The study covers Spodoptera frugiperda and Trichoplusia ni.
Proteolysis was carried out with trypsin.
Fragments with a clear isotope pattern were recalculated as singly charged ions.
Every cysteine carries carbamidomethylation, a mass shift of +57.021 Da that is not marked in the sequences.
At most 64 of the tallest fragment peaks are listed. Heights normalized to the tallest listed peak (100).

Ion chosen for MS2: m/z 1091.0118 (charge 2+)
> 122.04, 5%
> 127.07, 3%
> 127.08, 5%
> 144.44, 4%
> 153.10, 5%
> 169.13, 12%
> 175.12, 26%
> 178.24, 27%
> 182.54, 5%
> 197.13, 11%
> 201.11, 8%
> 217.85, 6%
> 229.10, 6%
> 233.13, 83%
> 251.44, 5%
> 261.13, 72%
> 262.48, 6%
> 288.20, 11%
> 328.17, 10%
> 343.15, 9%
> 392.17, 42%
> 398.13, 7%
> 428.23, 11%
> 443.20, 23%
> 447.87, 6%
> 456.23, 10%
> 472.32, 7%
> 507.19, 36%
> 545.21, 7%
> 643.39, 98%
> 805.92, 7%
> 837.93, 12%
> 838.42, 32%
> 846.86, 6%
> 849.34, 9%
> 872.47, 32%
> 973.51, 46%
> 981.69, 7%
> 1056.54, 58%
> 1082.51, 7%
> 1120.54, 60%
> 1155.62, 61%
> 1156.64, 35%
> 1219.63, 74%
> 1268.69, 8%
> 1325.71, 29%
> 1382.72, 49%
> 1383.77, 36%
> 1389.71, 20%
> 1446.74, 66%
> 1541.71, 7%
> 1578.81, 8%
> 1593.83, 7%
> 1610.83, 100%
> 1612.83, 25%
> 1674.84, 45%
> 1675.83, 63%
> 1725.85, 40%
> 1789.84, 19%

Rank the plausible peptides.
M(+15.99)LMDPMGGIVM(+15.99)TNDGNAILR
Reliability: 0.95

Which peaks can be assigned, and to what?
175.12 [y1+]; 288.20 [y2+]; 472.32 [y4+]; 643.39 [y6+]; 872.47 [y8+]; 973.51 [y9+]; 1120.54 [y10+]; 1219.63 [y11+]; 1389.71 [y13+]; 1446.74 [y14+]; 1674.84 [y16+]; 837.93 [y16++]; 1789.84 [y17+]; 261.13 [b2+]; 392.17 [b3+]; 507.19 [b4+]; 849.34 [b8+]; 1056.54 [y10-CH4SO+]; 1155.62 [y11-CH4SO+]; 1325.71 [y13-CH4SO+]; 1610.83 [y16-CH4SO+]; 805.92 [y16-CH4SO++]; 1725.85 [y17-CH4SO+]; 197.13 [b2-CH4SO+]; 328.17 [b3-CH4SO+]; 443.20 [b4-CH4SO+]; 233.13 [a2+]; 1082.51 [precursor-NH3++]; 201.11 [PM-CO internal]; 229.10 [PM internal]; 343.15 [PMGG internal]; 456.23 [PMGGI internal]

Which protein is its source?
T-complex protein 1 subunit gamma (LOC118274007, A0A2H1VVJ7, Spodoptera frugiperda), residues 49 to 68; it is shared, with other genes numbering 1.